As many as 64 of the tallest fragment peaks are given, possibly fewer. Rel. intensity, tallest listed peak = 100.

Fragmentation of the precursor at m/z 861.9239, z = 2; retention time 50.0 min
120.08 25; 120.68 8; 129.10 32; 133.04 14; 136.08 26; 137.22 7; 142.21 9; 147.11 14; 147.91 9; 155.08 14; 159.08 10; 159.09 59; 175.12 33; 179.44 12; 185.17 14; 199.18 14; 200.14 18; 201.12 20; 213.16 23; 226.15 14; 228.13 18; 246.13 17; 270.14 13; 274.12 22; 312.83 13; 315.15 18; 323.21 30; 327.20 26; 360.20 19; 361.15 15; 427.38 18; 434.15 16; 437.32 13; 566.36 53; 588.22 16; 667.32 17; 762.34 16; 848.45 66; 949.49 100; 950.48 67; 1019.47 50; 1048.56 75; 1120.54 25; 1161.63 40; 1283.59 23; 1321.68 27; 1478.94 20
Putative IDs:
- AGWSC(+57.02)LVTGAGGFVGQR (very high, 99%)
Elemental formula: C75H115N23O22S | Error: +1.4 ppm | Bond coverage: 8 of 16 | Protein's organism: Mus musculus | Neutral mass: 1721.833 Da
Annotated peaks:
175.12 y1
360.20 y3
848.45 y9
949.49 y10
1048.56 y11
1161.63 y12
1321.68 y13
315.15 b3
434.15 WSC(+57.02) internal
120.08 Imm-F
133.04 Imm-C(cam)
159.09 Imm-W

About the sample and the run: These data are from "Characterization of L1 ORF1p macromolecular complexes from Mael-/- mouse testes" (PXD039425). Biological source: Mus musculus. Experimental condition: strain: C57BL/6; material: testis extract; genotype: Mael knockout; time: 3 months of age; treatment: anti-ORF1p immunoprecipitation; rnase treatment: RNase A, T1 and I. The peptides come from proteins digested with trypsin. The measurements used Q Exactive as the mass spectrometer and HCD for fragmentation.